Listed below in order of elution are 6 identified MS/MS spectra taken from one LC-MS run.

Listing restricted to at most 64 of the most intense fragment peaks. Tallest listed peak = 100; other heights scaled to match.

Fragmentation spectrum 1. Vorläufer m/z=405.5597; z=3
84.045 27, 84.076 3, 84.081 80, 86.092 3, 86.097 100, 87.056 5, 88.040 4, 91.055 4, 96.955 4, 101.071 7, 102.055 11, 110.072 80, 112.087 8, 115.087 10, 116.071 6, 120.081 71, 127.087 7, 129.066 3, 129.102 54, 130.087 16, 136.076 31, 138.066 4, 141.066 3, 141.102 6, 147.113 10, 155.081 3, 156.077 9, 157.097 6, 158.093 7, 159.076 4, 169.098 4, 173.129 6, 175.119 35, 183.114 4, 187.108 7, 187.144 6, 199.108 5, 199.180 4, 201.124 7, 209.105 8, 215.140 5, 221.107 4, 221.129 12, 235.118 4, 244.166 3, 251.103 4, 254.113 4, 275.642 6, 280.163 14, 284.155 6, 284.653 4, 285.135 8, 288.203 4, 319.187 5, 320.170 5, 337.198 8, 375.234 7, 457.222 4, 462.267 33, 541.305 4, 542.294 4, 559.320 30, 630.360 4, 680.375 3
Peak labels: 175.119 [y1], 288.203 [y2], 375.234 [y3], 462.267 [y4], 559.320 [y5], 280.163 [y5^2], 630.360 [y6], 337.198 [b3], 158.093 [y1-17], 541.305 [y5-18], 542.294 [y5-17], 183.114 [b2-17], 319.187 [b3-18], 320.170 [b3-17], 284.155 [b5-18^2], 141.102 [int(AP-28)], 169.098 [int(AP)], 173.129 [int(SL-28)], 201.124 [int(SL)], 209.105 [int(AH)], 285.135 [int(HF)], 457.222 [int(AHFT)], 84.081 [imm(K-17)], 86.097 [imm(L/I)], 110.072 [imm(H)], 112.087 [imm(R-17)], 120.081 [imm(F)]
Peptide candidates:
1. KAHFTAPSSLR | secure, 99%
Molecular formula: C54H87N17O15
Share of listed intensity explained: 64%
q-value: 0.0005

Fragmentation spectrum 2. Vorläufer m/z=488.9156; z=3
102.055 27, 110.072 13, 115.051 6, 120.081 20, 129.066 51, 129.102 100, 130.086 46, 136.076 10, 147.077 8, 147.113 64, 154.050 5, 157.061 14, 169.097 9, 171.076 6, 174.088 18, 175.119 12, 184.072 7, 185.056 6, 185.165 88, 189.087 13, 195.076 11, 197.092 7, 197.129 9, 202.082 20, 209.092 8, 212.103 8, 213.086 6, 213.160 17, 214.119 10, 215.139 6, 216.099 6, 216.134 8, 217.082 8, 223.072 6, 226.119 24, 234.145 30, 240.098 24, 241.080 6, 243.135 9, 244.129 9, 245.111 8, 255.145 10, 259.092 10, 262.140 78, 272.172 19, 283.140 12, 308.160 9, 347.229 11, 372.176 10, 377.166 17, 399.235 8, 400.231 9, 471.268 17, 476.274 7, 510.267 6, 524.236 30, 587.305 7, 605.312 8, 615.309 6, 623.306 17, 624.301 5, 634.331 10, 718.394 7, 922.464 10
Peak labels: 147.113 [y1], 262.140 [y2], 377.166 [y3], 189.087 [y3^2], 524.236 [y4], 623.306 [y5], 922.464 [y8], 213.160 [b2], 129.102 [y1-18], 130.086 [y1-17], 244.129 [y2-18], 245.111 [y2-17], 185.165 [a2], 399.235 [int(GNKV)], 102.055 [imm(E)], 120.081 [imm(F)]
Peptide candidates:
1. IVNSEGNKVFDDK | secure, 99%
Molecular formula: C63H101N17O23
Share of listed intensity explained: 51%
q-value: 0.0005

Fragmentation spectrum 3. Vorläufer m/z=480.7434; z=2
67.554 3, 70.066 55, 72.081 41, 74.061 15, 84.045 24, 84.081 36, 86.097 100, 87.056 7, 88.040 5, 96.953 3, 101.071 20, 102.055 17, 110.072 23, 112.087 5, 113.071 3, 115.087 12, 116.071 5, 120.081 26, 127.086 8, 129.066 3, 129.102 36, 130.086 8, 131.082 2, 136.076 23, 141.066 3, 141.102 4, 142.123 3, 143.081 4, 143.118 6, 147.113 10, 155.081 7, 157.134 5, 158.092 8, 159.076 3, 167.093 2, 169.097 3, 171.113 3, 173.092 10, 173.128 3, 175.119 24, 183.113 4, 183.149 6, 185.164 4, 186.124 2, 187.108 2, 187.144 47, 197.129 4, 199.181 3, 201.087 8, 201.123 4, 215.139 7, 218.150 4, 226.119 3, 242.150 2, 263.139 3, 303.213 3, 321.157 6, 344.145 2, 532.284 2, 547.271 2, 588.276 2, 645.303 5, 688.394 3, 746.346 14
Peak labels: 175.119 [y1], 588.276 [y4], 645.303 [y5], 746.346 [y6], 215.139 [b2], 158.092 [y1-17], 321.157 [y2-17], 197.129 [b2-18], 74.061 [a1], 187.144 [a2], 86.097 [imm(L/I)], 112.087 [imm(R-17)], 136.076 [imm(Y)]
Peptide candidates:
1. TLTGSYYR | probable, 95%
Molecular formula: C43H65N11O14
Share of listed intensity explained: 36%
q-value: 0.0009

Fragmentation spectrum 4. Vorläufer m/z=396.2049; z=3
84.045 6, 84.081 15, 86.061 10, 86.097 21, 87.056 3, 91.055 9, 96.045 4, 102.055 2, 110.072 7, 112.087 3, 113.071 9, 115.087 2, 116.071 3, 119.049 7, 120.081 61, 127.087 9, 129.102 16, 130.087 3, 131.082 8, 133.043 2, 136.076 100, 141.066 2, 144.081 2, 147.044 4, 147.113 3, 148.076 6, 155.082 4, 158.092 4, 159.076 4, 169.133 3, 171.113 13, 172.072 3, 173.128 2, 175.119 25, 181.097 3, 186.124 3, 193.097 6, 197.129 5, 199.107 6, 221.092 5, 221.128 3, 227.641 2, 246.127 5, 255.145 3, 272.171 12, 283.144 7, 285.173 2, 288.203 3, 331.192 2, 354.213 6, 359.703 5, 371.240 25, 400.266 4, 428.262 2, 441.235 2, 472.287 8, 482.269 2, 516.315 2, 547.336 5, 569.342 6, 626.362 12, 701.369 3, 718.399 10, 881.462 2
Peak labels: 175.119 [y1], 272.171 [y2], 400.266 [y3], 547.336 [y4], 331.192 [y5^2], 718.399 [y6], 359.703 [y6^2], 881.462 [y7], 441.235 [y7^2], 159.076 [b2], 158.092 [y1-17], 255.145 [y2-17], 701.369 [y6-17], 141.066 [b2-18], 131.082 [a2], 172.072 [int(GN)], 193.097 [int(YG-28)], 221.092 [int(YG)], 84.081 [imm(K-17)], 87.056 [imm(N)], 112.087 [imm(R-17)], 120.081 [imm(F)], 136.076 [imm(Y)]
Peptide candidates:
1. GTFYGNFKPR | secure, 99%
Molecular formula: C56H79N15O14
Share of listed intensity explained: 54%
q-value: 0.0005

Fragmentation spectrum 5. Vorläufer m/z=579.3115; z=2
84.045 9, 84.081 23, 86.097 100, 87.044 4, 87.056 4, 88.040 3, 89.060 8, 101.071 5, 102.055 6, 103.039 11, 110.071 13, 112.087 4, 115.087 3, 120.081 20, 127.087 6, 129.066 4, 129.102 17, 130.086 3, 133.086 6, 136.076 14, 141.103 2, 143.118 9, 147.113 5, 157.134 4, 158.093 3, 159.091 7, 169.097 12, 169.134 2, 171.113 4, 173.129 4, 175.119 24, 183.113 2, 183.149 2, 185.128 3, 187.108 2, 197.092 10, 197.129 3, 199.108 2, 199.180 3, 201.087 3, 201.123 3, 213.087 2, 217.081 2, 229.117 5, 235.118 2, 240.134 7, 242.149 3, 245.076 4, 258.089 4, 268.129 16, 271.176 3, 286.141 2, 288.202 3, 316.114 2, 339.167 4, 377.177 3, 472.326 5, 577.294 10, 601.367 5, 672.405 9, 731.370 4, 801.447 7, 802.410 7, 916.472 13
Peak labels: 175.119 [y1], 288.202 [y2], 472.326 [y4], 601.367 [y5], 672.405 [y6], 801.447 [y7], 916.472 [y8], 129.066 [b2], 242.149 [b3], 158.093 [y1-17], 271.176 [y2-17], 339.167 [b4-18], 101.071 [a2], 286.141 [int(GID)], 316.114 [int(DEA)], 84.045 [imm(E-18)], 86.097 [imm(L/I)], 88.040 [imm(D)], 102.055 [imm(E)], 112.087 [imm(R-17)]
Peptide candidates:
1. AGIDEAEALIR | secure, 99%
Molecular formula: C49H84N14O18
Share of listed intensity explained: 43%
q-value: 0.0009

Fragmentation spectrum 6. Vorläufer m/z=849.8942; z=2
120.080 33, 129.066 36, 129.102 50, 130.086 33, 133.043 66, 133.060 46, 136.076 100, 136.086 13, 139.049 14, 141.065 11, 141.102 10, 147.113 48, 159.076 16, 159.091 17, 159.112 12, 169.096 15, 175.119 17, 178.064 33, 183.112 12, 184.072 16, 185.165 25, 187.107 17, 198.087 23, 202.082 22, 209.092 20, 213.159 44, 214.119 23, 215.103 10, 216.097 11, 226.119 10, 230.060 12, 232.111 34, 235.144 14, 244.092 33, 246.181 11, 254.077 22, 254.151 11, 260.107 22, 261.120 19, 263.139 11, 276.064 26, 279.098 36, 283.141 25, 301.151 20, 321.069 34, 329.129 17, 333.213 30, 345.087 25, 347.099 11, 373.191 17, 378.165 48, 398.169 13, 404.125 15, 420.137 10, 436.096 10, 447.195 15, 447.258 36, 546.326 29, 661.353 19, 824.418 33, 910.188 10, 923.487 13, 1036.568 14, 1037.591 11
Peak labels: 147.113 [y1], 246.181 [y2], 333.213 [y3], 447.258 [y4], 546.326 [y5], 661.353 [y6], 824.418 [y7], 923.487 [y8], 1036.568 [y9], 129.066 [b2], 244.092 [b3], 404.125 [b4], 129.102 [y1-18], 130.086 [y1-17], 216.097 [a3], 283.141 [int(VNS-18)], 301.151 [int(VNS)], 373.191 [int(C[Carbamidomethyl]VL)], 378.165 [int(VYD)], 420.137 [int(C[Carbamidomethyl]C[Carbamidomethyl]V)], 436.096 [int(DC[Carbamidomethyl]C[Carbamidomethyl])], 133.043 [imm(C(cam))], 136.076 [imm(Y)]
Peptide candidates:
1. GADC[Carbamidomethyl]C[Carbamidomethyl]VLVYDVNSVK | secure, 99%
Molecular formula: C71H115N19O25S2
Share of listed intensity explained: 47%
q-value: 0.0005

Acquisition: Enzyme used for proteolysis: trypsin. How were the ions fragmented? By HCD.